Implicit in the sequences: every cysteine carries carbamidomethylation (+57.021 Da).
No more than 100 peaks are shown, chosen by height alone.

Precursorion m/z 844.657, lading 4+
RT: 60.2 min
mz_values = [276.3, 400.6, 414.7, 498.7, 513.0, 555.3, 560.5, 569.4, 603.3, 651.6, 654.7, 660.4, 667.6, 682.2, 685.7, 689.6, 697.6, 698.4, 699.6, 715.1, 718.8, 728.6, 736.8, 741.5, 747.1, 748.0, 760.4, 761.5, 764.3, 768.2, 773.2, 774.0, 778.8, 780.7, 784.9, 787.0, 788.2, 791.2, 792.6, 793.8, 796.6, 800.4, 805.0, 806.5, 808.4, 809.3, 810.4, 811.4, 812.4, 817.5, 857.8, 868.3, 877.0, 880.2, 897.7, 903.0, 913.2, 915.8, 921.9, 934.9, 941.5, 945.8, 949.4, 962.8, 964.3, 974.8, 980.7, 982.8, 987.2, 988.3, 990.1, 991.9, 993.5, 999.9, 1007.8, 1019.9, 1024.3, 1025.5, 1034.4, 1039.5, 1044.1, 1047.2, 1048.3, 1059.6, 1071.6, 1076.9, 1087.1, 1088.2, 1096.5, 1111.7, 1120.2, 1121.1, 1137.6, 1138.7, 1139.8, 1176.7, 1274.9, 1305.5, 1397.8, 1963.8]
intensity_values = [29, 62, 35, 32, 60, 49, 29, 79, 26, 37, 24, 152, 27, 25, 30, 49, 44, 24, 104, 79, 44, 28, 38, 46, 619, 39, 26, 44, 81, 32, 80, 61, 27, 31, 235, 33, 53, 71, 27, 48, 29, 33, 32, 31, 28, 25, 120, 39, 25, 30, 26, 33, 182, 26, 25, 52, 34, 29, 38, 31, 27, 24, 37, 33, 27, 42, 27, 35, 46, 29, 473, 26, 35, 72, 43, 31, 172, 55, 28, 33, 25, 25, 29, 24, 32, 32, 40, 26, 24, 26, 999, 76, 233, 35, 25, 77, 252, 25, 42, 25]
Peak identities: 276.3 y2+, 660.4 y20+++, 699.6 b13++, 715.1 b7+, 747.1 y22+++, 784.9 y23+++, 810.4 b8-H2O+, 811.4 b8-H2O+ isotope, 877.0 y18++, 941.5 y19++, 990.1 y20++, 993.5 y9+, 1024.3 b10+, 1025.5 b10+ isotope, 1071.6 y21++, 1120.2 y22++, 1137.6 b11+, 1138.7 b11+ isotope, 1274.9 y25++ or b26-H2O++
Match: HTSQGM[+15.9949]GIPVLPYPEPAEPGGHGGPSTFGLDTR [98%]
PTMs: oxidation on M6 | Formula: C148H223N41O48S | Calculated monoisotopic mass: 3374.5990 Da | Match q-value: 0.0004 | Neutral mass: 3374.599 Da

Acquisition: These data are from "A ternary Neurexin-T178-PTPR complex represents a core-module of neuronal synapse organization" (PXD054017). The study covers Mus musculus and Rattus norvegicus. Conditions of this sample: material: brain membrane fraction; treatment: affinity purification with anti-NRX1A; method: Orbitrap Elite, CID top10. Protease used: trypsin. Peptides were fragmented with CID. The fragment scans are low resolution (about ±0.5 m/z).